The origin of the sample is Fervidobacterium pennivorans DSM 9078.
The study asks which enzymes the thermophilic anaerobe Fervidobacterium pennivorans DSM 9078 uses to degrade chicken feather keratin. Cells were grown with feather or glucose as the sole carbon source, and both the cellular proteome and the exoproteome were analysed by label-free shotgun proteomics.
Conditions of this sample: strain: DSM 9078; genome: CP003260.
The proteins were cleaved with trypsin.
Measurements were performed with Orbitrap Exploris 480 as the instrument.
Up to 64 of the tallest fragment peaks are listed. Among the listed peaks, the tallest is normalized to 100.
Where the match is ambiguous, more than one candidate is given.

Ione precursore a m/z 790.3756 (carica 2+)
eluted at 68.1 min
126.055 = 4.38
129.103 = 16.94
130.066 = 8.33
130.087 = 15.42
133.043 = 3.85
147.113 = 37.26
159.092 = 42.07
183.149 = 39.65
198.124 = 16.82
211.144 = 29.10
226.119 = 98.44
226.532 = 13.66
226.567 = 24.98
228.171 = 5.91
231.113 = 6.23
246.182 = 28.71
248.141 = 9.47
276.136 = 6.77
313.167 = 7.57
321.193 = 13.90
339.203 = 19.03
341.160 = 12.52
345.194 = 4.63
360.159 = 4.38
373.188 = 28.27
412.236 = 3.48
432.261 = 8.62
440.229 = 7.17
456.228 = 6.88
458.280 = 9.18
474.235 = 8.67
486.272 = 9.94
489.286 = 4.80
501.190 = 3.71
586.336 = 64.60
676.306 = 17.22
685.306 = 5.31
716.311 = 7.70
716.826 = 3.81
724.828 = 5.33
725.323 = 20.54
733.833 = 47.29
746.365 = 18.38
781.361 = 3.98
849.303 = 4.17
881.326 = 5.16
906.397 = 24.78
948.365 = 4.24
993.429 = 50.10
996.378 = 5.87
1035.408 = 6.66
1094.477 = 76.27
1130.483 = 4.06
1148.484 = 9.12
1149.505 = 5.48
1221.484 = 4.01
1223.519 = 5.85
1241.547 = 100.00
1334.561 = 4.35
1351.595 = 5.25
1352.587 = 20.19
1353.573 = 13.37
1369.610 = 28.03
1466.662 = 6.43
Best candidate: LPQFTSC(+57.02)C(+57.02)PGWVK, 0.99
Modified residues: carbamidomethylation on C7 and carbamidomethylation on C8
Chemical formula: C71H106N18O19S2
Error: +2.7 ppm
Backbone bonds with an ion: 12 of 12
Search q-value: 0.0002
Neutral mass: 1578.737 Da
What each peak is:
- y1, 147.113
- y2, 246.182
- y3, 432.261
- y4, 489.286
- y5, 586.336
- y6, 746.365
- y7, 906.397
- y8, 993.429
- y9, 1094.477
- y10, 1241.547
- y11, 1369.610
- y11++, 685.306
- y12, 1466.662
- y12++, 733.833
- b2, 211.144
- b3, 339.203
- b4, 486.272
- b10, 1148.484
- b11, 1334.561
- y1-H2O, 129.103
- y1-NH3, 130.087
- y2-H2O, 228.171
- y11-H2O, 1351.595
- y11-NH3, 1352.587
- y11-H2O++, 676.306
- y12-H2O++, 724.828
- y12-NH3++, 725.323
- b3-H2O, 321.193
- b10-H2O, 1130.483
- a2, 183.149
- a4, 458.280
- internal-PQ-CO, 198.124
- internal-PQ, 226.119
- internal-QF-CO, 248.141
- internal-QF, 276.136
- internal-PGW, 341.160
- internal-PQF, 373.188
- internal-PGWV, 440.229
- internal-PQFT, 474.235
- internal-C(+57.02)PGW, 501.190
- C(cam) immonium, 133.043
- W immonium, 159.092